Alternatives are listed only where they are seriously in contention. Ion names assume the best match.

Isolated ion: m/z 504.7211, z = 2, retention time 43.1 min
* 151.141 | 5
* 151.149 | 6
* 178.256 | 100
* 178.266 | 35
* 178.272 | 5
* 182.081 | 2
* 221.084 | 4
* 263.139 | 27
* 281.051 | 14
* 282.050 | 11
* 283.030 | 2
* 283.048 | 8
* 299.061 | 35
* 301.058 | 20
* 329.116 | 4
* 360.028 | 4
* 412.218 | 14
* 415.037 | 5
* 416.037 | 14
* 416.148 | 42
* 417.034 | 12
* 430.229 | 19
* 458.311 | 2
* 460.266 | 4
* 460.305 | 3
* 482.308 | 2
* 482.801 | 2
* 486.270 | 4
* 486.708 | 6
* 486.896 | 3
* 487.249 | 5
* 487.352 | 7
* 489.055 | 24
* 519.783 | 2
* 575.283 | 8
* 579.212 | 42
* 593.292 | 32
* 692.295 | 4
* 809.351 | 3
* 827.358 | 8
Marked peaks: 182.081 (y1+); 329.116 (y2+); 412.218 (b5-H2O+); 416.148 (y3+); 430.229 (b5+); 575.283 (b6-H2O+); 579.212 (y4+); 593.292 (b6+); 692.295 (y5+); 809.351 (b8-H2O+); 827.358 (b8+)
Peptide: AASSIYSM(ox)Y
Confidence: 99%
Not ruled out: none found
Mods: oxidation on M8; Chemical formula: C44H65N9O16S; Theoretical neutral mass: 1007.4270 Da; Share of listed intensity explained: 32%; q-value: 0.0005; Protein: Apoptosis-stimulating of p53 protein 2 (TP53BP2, Q13625); Protein positions: 605-613; Taxon: Homo sapiens

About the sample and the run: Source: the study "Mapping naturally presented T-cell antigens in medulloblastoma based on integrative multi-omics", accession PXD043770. Organism(s): Homo sapiens. Experimental condition: material: brain tumor tissue; clinical group: medulloblastoma; extract: HLA class I immunoprecipitation (W6/32). A protease was not used on the sample before the peptides were measured. MS2 spectra: CID, acquired on Orbitrap Fusion Lumos.